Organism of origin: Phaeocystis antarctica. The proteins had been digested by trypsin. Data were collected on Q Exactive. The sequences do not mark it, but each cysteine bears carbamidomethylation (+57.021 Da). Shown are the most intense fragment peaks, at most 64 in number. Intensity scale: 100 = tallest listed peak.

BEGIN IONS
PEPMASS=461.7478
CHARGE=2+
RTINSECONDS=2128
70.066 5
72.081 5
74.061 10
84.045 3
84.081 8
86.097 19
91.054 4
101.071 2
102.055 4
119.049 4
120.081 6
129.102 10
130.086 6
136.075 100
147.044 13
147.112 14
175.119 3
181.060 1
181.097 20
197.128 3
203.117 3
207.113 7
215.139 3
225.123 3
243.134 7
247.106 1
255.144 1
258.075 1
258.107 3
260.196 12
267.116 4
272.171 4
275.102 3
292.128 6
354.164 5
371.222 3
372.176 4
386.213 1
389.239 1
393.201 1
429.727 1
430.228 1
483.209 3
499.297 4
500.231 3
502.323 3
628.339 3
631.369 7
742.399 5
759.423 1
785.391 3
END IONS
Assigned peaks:
147.112  y1
260.196  y2
389.239  y3
502.323  y4
631.369  y5
759.423  y6
292.128  b2
129.102  y1-18
130.086  y1-17
742.399  y6-17
275.102  b2-17
215.139  int. EI-28
225.123  int. EI-18
243.134  int. EI
258.107  int. QE
354.164  int. EIE-18
372.176  int. EIE
500.231  int. QEIE
84.045  Imm-E-18
84.081  Imm-K-17
86.097  Imm-L/I
101.071  Imm-Q
102.055  Imm-E
136.075  Imm-Y
Best candidate: YQEIEIK
Certainty: low
Not ruled out: YQELEIK (low)
Precursor neutral mass: 921.481 Da